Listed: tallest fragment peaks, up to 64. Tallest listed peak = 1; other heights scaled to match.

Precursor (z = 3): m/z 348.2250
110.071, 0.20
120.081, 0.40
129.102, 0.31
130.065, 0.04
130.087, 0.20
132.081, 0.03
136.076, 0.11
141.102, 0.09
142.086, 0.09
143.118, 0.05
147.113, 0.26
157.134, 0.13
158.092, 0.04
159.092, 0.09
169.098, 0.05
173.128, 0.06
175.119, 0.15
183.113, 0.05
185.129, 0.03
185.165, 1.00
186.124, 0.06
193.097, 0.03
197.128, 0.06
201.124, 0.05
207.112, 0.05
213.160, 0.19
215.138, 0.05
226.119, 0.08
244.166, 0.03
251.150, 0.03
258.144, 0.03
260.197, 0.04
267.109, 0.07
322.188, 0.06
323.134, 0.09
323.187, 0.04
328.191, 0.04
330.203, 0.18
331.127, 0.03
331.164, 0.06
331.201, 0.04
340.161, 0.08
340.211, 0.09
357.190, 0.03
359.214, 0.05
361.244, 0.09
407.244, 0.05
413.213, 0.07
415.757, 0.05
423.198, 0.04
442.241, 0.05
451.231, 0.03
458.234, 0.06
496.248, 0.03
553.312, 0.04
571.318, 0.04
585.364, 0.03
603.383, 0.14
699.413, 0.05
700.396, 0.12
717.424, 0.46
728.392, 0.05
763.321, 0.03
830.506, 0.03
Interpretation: LVINGK[+57.0215]TLK
Reliability: likely, 75%
Could also be: nothing close
Neutral mass: 1041.653 Da
Ions assigned: 147.113 y1; 260.197 y2; 361.244 y3; 603.383 y5; 717.424 y6; 359.214 y6²⁺; 830.506 y7; 415.757 y7²⁺; 213.160 b2; 129.102 y1-H2O; 130.087 y1-NH3; 585.364 y5-H2O; 699.413 y6-H2O; 700.396 y6-NH3; 407.244 y7-NH3²⁺; 185.165 a2; 197.128 TL-H2O internal; 215.138 TL internal; 357.190 NGK[+57.0215] internal; 458.234 NGK[+57.0215]T internal

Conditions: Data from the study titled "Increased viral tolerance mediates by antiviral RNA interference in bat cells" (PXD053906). This sample is of Pteropus alecto origin. Protein cleavage by trypsin. Fragmentation by HCD; spectra measured on Q Exactive HF.